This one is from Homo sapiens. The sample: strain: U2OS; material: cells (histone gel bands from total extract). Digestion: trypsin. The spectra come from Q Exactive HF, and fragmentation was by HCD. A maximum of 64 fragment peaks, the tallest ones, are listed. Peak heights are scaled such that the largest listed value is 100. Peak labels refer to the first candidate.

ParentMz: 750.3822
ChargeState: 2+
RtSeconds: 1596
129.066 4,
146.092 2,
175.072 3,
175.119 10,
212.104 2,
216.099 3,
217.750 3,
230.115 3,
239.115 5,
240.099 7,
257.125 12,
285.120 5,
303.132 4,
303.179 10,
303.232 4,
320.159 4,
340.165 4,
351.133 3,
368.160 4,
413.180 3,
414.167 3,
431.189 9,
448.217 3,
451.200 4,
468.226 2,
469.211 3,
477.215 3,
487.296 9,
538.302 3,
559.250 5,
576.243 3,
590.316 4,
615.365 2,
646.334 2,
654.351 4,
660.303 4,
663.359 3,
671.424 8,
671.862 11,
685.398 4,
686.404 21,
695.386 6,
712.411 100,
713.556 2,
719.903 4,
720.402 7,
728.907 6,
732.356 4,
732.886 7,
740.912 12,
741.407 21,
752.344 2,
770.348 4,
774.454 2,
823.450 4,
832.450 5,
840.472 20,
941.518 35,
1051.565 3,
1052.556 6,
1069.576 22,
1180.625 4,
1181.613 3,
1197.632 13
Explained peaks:
b2	175.072
y1	175.119
int QT-18	212.104
int SQ	216.099
int QT	230.115
int QQ	257.125
b3-18	285.120
b3	303.132
y2	303.179
b4-18	413.180
b4-17	414.167
b4	431.189
y3	487.296
int QPQK[Propionyl]	538.302
b5	559.250
y9-18^2+	590.316
y4	615.365
y10-18^2+	654.351
b6	660.303
y10^2+	663.359
y5-17	695.386
y5	712.411
b7-18	770.348
y6-17	823.450
y6	840.472
y7	941.518
y8-18	1051.565
y8-17	1052.556
y8	1069.576
y9-17	1180.625
y9	1197.632
Proposed sequence: SSQQQTQPQK[Propionyl]QR [probable]
Mods: propionylation on K10 | Elemental formula: C60H102N22O23 | Theoretical neutral mass: 1498.7488 Da | Precursor mass error: +0.7 ppm | Intensity explained: 64% | Cleavages seen: 10 of 11 | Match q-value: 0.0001 | Observed mass: 1498.750 Da